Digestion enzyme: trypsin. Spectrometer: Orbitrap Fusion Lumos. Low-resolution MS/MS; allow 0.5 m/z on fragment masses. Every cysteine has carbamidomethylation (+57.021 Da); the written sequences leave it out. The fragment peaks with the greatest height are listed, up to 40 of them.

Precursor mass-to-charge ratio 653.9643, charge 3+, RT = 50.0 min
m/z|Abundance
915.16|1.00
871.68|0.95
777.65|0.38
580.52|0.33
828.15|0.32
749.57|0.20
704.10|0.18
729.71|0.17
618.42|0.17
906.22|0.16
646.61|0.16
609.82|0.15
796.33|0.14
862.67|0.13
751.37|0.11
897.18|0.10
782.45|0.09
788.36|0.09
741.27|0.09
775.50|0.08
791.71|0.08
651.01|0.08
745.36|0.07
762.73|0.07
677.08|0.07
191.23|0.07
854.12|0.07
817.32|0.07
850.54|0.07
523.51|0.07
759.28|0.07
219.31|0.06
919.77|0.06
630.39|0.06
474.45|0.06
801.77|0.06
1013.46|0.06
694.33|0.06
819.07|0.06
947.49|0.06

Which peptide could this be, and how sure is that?
- MSSTFDRMGPTMGSGLER - 0.99

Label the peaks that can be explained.
191.23,a2
219.31,b2
618.42,y6
646.61,y12^2+
704.10,y13^2+
749.57,y7
777.65,y14^2+
819.07,y15-H2O^2+
828.15,y15^2+
850.54,y8
862.67,y16-H2O^2+
871.68,y16^2+
906.22,y17-H2O^2+ or y17-NH3^2+
915.16,y17^2+
947.49,y9
1013.46,b9

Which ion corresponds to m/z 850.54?
Peak at m/z 850.54, assigned y8: the last 8 residues (TMGSGLER), charge 1+.

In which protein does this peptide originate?
Myelin expression factor 2 (MYEF2, A0ABM5EXX8), residues 543 to 560.